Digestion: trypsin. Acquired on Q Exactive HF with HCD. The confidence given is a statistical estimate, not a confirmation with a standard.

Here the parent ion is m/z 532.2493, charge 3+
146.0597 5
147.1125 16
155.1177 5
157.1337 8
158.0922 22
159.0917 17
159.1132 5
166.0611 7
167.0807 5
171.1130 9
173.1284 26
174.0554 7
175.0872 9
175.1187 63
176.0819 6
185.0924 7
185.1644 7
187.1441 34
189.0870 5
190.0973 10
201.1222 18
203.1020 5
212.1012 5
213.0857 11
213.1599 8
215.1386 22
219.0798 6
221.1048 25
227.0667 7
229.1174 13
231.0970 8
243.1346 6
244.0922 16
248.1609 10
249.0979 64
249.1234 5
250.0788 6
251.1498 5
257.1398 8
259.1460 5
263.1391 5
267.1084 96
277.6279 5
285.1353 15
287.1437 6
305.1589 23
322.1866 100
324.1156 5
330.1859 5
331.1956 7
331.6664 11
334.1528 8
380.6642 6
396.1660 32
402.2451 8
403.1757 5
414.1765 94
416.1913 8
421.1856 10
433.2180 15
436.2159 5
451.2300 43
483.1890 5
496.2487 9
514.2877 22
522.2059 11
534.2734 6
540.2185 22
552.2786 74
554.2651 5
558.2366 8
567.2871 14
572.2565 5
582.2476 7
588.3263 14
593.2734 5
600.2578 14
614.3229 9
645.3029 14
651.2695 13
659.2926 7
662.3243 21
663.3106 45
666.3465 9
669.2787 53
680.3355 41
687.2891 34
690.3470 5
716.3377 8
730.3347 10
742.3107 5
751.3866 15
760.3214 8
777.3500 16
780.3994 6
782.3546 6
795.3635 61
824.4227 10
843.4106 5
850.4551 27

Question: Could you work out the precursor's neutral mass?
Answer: A neutral mass of 1593.726 Da follows from (m/z − 1.00728) × 3.

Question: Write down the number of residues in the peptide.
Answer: A total of 12 residues.

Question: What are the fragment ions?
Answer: y1 at 175.1187; y2 at 322.1866; y3 at 451.2300; y4 at 552.2786; y5 at 680.3355; y6 at 795.3635; b2 at 267.1084; b3 at 414.1765; b4 at 600.2578; b5 at 687.2891; y1-17 at 158.0922; y2-17 at 305.1589; y3-18 at 433.2180; y5-18 at 662.3243; y5-17 at 663.3106; y5-18^2 at 331.6664; y6-18 at 777.3500; b2-18 at 249.0979; b3-18 at 396.1660; b4-18 at 582.2476; b5-18 at 669.2787; b6-18 at 782.3546; a5 at 659.2926; int(SI-28) at 173.1284; int(SI) at 201.1222; int(TE-28) at 203.1020; int(TE-18) at 213.0857; int(ID) at 229.1174; int(TE) at 231.0970; int(DQ) at 244.0922; int(HF-28) at 257.1398; int(HF) at 285.1353; int(FW) at 334.1528; int(FWS-18) at 403.1757; int(FWS) at 421.1856; int(FWSI) at 534.2734; immonium W at 159.0917

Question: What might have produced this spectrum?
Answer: EHFWSIDQTEFR [0.99]

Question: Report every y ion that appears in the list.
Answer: y1, y2, y3, y4, y5 and y6.